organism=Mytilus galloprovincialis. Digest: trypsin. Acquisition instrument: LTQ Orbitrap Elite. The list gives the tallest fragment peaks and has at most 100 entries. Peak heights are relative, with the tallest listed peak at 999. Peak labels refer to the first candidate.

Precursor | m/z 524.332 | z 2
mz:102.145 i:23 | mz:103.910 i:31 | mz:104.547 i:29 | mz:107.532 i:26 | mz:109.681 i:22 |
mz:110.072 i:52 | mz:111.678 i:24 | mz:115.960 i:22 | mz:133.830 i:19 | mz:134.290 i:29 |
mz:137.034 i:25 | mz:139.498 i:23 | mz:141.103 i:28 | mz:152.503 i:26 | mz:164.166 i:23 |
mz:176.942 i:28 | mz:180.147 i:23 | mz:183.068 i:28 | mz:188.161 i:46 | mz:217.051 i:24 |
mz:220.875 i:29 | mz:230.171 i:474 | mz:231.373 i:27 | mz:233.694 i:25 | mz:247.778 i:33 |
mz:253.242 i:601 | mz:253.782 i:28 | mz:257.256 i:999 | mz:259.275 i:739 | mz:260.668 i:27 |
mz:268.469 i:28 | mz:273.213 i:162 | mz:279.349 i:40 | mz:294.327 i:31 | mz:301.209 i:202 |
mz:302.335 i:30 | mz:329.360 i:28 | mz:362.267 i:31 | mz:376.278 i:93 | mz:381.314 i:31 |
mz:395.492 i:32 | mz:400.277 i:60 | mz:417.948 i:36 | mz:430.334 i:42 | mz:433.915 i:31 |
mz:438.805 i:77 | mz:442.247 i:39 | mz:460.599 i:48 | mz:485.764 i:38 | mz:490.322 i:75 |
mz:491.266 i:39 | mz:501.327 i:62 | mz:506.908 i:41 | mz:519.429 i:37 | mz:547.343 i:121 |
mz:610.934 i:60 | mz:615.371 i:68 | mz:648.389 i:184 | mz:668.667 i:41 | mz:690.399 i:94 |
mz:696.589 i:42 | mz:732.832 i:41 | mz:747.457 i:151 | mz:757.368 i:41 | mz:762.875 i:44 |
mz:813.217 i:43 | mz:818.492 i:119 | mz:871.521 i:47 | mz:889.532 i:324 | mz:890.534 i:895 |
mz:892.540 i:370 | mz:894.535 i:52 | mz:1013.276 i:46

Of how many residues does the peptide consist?
Number of residues: 7.

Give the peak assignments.
y1 (376.28), y3 (490.32), y4 (547.34), y5 (648.39), y6 (747.46), b1 (301.21), b2 (400.28), b3 (501.33), b5 (615.37), a1 (273.21), intact tag (230.17)

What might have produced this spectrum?
(tmt)-AVTGGGK(tmt) (secure)

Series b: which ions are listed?
b1, b2, b3 and b5.